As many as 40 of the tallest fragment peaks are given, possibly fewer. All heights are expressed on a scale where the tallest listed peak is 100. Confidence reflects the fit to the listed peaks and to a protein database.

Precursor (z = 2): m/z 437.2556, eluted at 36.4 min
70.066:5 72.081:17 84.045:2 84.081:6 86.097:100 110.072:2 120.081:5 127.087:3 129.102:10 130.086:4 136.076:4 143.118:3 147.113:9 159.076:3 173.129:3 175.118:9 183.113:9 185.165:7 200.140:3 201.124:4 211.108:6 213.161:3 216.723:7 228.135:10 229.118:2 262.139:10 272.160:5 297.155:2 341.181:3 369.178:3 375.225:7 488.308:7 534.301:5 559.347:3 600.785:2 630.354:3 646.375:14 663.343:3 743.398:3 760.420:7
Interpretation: LNSALLDK
Chance of being right: 0.99
Elemental formula: C38H68N10O13 | Calculated monoisotopic mass: 872.4967 Da | Error: -0.1 ppm | Intensity explained: 70% | Cleavages seen: 7 of 7 | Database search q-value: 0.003 | Residues whose order the peaks leave open: none
Peaks accounted for:
70.066 5 ?
72.081 17 ?
84.045 2 ?
84.081 6 immonium K-NH3
86.097 100 immonium L/I
110.072 2 ?
120.081 5 ?
127.087 3 ?
129.102 10 y1-H2O
130.086 4 y1-NH3
136.076 4 ?
143.118 3 ?
147.113 9 y1
159.076 3 internal SA
173.129 3 ?
175.118 9 ?
183.113 9 ?
185.165 7 ?
200.140 3 a2
201.124 4 internal LD-CO
211.108 6 b2-NH3
213.161 3 ?
216.723 7 ?
228.135 10 b2
229.118 2 internal LD
262.139 10 y2
272.160 5 internal SAL
297.155 2 b3-H2O
341.181 3 ?
369.178 3 b4-NH3
375.225 7 y3
488.308 7 y4
534.301 5 ?
559.347 3 y5
600.785 2 ?
630.354 3 ?
646.375 14 y6
663.343 3 ?
743.398 3 y7-NH3
760.420 7 y7

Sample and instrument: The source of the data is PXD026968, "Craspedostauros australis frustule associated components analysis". Organism(s): Craspedostauros australis. Sample conditions: material: frustule (cell wall) extract. Protease used: trypsin. MS instrument: Q Exactive HF.